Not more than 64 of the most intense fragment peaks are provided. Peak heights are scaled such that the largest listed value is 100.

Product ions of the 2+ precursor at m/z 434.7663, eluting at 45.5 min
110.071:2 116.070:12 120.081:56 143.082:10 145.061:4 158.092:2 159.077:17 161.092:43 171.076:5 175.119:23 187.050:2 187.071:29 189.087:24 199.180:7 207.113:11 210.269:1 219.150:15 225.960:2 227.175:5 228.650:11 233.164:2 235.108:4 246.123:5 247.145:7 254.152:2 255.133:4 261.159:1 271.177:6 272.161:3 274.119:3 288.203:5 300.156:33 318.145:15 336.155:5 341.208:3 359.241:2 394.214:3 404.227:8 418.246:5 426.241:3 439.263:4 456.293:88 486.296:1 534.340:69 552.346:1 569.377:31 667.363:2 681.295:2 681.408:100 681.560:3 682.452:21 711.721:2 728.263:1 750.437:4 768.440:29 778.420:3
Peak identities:
y_1	175.12
y_2	288.20
y_3	359.24
y_4	456.29
y_4 2+	228.65
y_5	569.38
b_2	187.07
b_3	300.16
y_1-NH3	158.09
y_2-NH3	271.18
y_4-NH3	439.26
y_5-NH3	552.35
a_2	159.08
a_3	272.16
ID: DALLPALR [0.99]
Modifications: none; Chemical formula: C39H69N11O11; Theoretical neutral mass: 867.5178 Da; Share of listed intensity explained: 34%; Bond coverage: 6 of 7; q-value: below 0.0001
Looks chimeric with: TSFVFLR, 2+, precursor 435.25. Ions: b_2 189.09, b_3 336.16, y_4 534.34, y_5 681.41, y_6 768.44

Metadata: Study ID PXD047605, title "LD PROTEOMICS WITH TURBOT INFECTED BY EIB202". The biological source of the sample is Scophthalmus maximus. The sample: material: liver lipid droplets; time: 48 hours post-injection; treatment: PBS injection (control). Digest: trypsin. MS/MS on Q Exactive HF, fragmentation by HCD.